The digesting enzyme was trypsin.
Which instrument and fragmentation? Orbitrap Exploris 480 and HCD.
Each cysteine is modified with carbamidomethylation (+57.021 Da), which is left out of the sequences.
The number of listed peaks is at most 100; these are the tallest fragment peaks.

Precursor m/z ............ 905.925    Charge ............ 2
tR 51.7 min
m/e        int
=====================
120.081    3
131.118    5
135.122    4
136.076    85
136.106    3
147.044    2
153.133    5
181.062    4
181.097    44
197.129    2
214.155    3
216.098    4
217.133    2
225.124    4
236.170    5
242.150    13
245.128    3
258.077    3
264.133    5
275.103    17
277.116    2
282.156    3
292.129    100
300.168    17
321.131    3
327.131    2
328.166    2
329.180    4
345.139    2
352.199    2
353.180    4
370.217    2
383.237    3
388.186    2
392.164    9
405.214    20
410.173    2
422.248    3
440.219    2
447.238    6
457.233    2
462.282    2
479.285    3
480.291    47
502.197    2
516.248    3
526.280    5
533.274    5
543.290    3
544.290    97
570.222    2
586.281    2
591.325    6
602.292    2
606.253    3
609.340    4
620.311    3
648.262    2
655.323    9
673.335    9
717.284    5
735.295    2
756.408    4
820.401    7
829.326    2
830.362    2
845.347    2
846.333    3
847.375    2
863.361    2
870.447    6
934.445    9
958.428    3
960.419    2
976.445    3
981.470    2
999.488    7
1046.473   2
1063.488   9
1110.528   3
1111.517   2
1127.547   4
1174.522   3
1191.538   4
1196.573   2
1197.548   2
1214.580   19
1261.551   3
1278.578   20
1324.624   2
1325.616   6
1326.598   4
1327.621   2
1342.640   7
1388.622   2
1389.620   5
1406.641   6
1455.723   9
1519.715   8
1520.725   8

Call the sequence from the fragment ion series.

From precursor m/z 905.925 and charge 2+, the neutral mass comes to 1809.835 Da.

y series, C-terminal residue first, counted from water plus a proton (19.018):
y1 153.133: +134.115 = K(+6.02)
y2 300.168: +147.035 = M(+15.99)
y3 447.238: +147.070 = F
y4 544.290: +97.052 = P
y5 673.335: +129.045 = E
y6 820.401: +147.066 = F
y7 934.445: +114.044 = N
y8 1063.488: +129.043 = E
y9 1191.538: +128.050 = Q
y10 1278.578: +87.040 = S
y11 1406.641: +128.063 = Q
y12 1519.715: +113.074 = L/I
From: last y ion; to: whole peptide (MH+); difference: 291.13 = perhaps Q + Y (order unknown)

In the b series, reading runs from the N-terminus and begins at a proton (1.007):
b2 292.129: +291.122 = perhaps Q + Y (order unknown)
b3 405.214: +113.085 = L/I
b4 533.274: +128.060 = Q
b5 620.311: +87.037 = S

Putting the steps together: [291.122 Da]LQSQENFEPFM[Oxidation]K[Label:13C(6)]. This is not a full sequence. Leu and Ile weigh the same, so both are written L.

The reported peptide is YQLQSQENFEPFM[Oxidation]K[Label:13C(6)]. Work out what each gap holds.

291.122 Da is YQ, whose residues add up to 291.122.
Total: 1809.834 Da calculated, 1809.835 Da from the precursor.

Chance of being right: 99%
Marked peaks: 120.081: immonium F, 135.122: y1-H2O+, 136.076: immonium Y, 136.106: y1-NH3+, 153.133: y1+, 214.155: int(QL-CO), 216.098: int(QS), 217.133: int(PF-CO), 236.170: y2-CH4SO+, 242.150: int(QL), 245.128: int(PF), 264.133: a2+, 275.103: b2-NH3+, 277.116: int(FE), 282.156: y2-H2O+, 292.129: b2+, 300.168: y2+, 327.131: int(SQE-H2O), 329.180: int(LQS), 345.139: int(SQE), 383.237: y3-CH4SO+, 388.186: b3-NH3+, 392.164: int(PFM[Oxidation]), 405.214: b3+, 447.238: y3+, 480.291: y4-CH4SO+, 516.248: b4-NH3+, 526.280: y4-H2O+, 533.274: b4+, 544.290: y4+, 602.292: b5-H2O+, 620.311: b5+, 655.323: y5-H2O+, 673.335: y5+, 756.408: y6-CH4SO+, 820.401: y6+, 870.447: y7-CH4SO+, 934.445: y7+, 999.488: y8-CH4SO+, 1063.488: y8+, 1127.547: y9-CH4SO+, 1174.522: y9-NH3+, 1191.538: y9+, 1214.580: y10-CH4SO+, 1261.551: y10-NH3+, 1278.578: y10+, 1342.640: y11-CH4SO+, 1388.622: y11-H2O+, 1389.620: y11-NH3+, 1406.641: y11+, 1455.723: y12-CH4SO+, 1519.715: y12+, 1520.725: y12+ isotope